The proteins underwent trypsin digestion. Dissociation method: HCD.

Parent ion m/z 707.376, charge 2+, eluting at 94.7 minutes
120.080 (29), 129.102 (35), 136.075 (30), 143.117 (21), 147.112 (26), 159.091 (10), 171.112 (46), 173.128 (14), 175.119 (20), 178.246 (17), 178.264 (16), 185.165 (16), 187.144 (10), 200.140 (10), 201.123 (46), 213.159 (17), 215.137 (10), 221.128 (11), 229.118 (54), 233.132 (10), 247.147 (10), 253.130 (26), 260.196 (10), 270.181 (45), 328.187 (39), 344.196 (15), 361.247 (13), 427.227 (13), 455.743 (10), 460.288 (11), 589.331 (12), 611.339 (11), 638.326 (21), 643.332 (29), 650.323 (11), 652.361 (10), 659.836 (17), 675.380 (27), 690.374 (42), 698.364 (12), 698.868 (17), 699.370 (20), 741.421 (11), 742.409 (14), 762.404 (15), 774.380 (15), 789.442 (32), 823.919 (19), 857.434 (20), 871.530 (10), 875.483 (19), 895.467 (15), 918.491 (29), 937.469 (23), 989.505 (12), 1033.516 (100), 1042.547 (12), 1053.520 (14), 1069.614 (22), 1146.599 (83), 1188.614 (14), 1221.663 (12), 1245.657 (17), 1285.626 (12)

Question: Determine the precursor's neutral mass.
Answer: In daltons, 1412.737, from (m/z − 1.00728) × 2.

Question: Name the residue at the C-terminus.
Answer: It is lysine (K).

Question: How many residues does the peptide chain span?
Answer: 12 residues in total.

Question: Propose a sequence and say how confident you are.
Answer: KPM[+15.9949]ALSFFDTLK
Chance of being right: 99%

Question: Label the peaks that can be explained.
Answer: 120.08 [immonium F] | 129.10 [y1-H2O] | 147.11 [y1] | 260.20 [y2] | 361.25 [y3] | 643.33 [y11++] | 675.38 [prec-CH4SO++] | 698.36 [prec-H2O++] | 698.87 [prec-NH3++] | 699.37 [prec-NH3++ isotope] | 774.38 [b7-NH3] | 857.43 [y7] | 989.51 [b9-CH4SO] | 1053.52 [b9] | 1188.61 [y10] | 1285.63 [y11]

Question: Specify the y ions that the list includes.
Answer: y1, y2, y3, y7, y10 and y11.

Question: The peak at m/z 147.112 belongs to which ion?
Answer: You are looking at y1 at m/z 147.112, which corresponds to the last residue (K), charge 1+.

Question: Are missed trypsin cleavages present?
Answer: Zero missed sites.

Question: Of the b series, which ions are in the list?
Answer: b9.